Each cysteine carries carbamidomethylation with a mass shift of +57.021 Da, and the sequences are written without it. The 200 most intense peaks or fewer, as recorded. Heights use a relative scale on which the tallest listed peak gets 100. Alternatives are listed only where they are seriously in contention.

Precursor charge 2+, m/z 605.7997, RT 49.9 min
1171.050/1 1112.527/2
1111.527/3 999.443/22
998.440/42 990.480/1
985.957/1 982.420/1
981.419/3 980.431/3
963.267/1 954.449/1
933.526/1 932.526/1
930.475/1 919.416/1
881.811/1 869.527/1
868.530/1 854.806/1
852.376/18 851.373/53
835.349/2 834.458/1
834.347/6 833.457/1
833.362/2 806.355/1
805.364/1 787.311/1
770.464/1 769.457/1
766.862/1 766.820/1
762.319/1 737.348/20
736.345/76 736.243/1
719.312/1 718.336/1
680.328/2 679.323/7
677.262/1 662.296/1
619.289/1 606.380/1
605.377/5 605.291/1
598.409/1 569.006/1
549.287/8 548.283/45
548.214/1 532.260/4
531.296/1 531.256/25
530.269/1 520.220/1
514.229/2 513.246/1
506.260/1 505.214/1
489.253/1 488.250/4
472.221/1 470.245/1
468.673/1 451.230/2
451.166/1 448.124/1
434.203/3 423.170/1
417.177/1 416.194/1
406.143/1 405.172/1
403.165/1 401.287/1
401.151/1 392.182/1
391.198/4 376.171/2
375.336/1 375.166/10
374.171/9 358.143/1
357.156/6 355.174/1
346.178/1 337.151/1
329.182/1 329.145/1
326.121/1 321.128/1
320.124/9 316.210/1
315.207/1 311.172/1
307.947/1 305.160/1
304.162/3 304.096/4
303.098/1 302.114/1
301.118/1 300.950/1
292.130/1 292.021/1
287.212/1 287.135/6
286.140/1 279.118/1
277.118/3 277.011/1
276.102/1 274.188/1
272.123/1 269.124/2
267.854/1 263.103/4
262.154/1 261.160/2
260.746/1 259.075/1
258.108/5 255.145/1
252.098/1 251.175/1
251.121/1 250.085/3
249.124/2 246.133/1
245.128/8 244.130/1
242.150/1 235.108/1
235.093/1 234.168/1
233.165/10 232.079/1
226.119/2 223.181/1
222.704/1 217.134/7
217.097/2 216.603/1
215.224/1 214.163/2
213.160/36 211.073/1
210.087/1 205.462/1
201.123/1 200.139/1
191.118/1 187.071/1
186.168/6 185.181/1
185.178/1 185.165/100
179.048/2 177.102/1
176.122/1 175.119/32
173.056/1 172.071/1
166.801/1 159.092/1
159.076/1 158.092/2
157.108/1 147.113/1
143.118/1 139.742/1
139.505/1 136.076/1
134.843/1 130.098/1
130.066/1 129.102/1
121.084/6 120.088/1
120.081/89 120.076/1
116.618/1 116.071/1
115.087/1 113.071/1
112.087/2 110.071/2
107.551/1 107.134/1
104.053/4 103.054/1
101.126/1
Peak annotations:
y1 +R 175.119
y2 +E 304.162
y3 +F 451.230
y4 +P 548.283
y5 +M 679.323
y6 +G 736.345
y7 +N[Deamidated] 851.373
y8 +F 998.440
y9 +L 1111.527
b2 +VL 213.160
y1-H2O 157.108
y1-NH3 158.092
y2-NH3 287.135
y3-NH3 434.203
y4-H2O 530.269
y4-NH3 531.256
y5-NH3 662.296
y6-H2O 718.336
y6-NH3 719.312
y7-H2O 833.362
y7-NH3 834.347
y8-H2O 980.431
y8-NH3 981.419
a2 185.165
internal N[Deamidated]G 173.056
internal PF-CO 217.134
internal LF-CO 233.165
internal FN[Deamidated]-CO 235.108
internal PF 245.128
internal FE-CO 249.124
internal LF 261.160
internal FN[Deamidated] 263.103
internal FE 277.118
internal N[Deamidated]GM 304.096
internal FN[Deamidated]G 320.124
internal PFE 374.171
internal MPF 376.171
internal N[Deamidated]GMP 401.151
internal FN[Deamidated]GM 451.166
internal MPFE 505.214
immonium M 104.053
immonium R-NH3 112.087
immonium F 120.081
immonium F M+1 121.084
y1 M+1 176.122
a2 M+1 186.168
b2 M+1 214.163
internal LF-CO M+1 234.168
internal PF M+1 246.133
internal FN[Deamidated]G M+1 321.128
y4-NH3 M+1 532.260
y4 M+1 549.287
y5 M+1 680.328
y6 M+1 737.348
y7-NH3 M+1 835.349
y7 M+1 852.376
y8-NH3 M+1 982.420
y8 M+1 999.443
y9 M+1 1112.527
Candidate: VLFN[Deamidated]GMPFER
Probability correct: 99%
Other contenders: none close
PTMs: deamidation on N4; Chemical formula: C56H83N13O15S; Monoisotopic mass: 1209.5852 Da; Error: -0.3 ppm; Bonds covered: 9 of 9; Protein: UDP-glucose:glycoprotein glucosyltransferase 1 (UGGT1, Q9NYU2); Neutral mass: 1209.585 Da; Stretches of unproven order: none

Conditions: Sample species: Homo sapiens. Ions fragmented via HCD.